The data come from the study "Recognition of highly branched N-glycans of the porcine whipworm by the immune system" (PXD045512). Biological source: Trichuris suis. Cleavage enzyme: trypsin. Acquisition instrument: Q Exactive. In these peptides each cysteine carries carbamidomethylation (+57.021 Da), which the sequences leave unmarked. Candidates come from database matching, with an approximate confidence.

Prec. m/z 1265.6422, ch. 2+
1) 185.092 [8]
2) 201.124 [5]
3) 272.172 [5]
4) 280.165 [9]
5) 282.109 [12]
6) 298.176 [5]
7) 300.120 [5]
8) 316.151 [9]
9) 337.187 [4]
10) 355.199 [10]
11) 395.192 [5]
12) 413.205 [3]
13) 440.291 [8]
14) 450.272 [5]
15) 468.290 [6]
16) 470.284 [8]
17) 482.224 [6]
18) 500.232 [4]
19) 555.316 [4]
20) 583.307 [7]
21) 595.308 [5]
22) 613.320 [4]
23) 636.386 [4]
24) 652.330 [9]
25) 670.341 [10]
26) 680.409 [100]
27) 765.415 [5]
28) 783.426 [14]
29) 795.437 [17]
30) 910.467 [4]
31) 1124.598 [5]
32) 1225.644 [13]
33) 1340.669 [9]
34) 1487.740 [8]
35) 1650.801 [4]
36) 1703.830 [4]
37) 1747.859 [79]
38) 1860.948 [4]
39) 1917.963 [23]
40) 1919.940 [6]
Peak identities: 185.092: internal-PS | 201.124: b2 | 272.172: y2 | 280.165: internal-PSI-H2O | 282.109: internal-DPS-H2O | 298.176: internal-PSI | 300.120: internal-DPS | 316.151: b3 | 355.199: internal-PSIG | 395.192: b4-H2O | 413.205: b4 | 482.224: b5-H2O | 500.232: b5 | 595.308: b6-H2O | 613.320: b6 | 652.330: b7-H2O | 670.341: b7 | 680.409: y6 | 765.415: b8-H2O | 783.426: b8 | 795.437: y7 | 910.467: y8 | 1124.598: y10 | 1225.644: y11 | 1340.669: y12 | 1487.740: y13 | 1650.801: y14 | 1747.859: y15 | 1860.948: y16 | 1917.963: y17
Plausible peptides:
#1 SIDPSIGLPYFDTTLDDPLPTPR [0.99]
Modified residues: none | Chemical formula: C115H176N26O38 | Calculated monoisotopic mass: 2529.2639 Da | Precursor mass error: +2.4 ppm | Intensity explained: 88% | Bond coverage: 16 of 22 | Source protein: Tyrosinase copper-binding domain-containing protein (M513_03173, A0A085N949) | Location: 207-229 | Protein's organism: Trichuris suis | Precursor neutral mass: 2529.270 Da | Residues the ladder does not order: S1-I2, T14-L15, P18-T21, P22-R23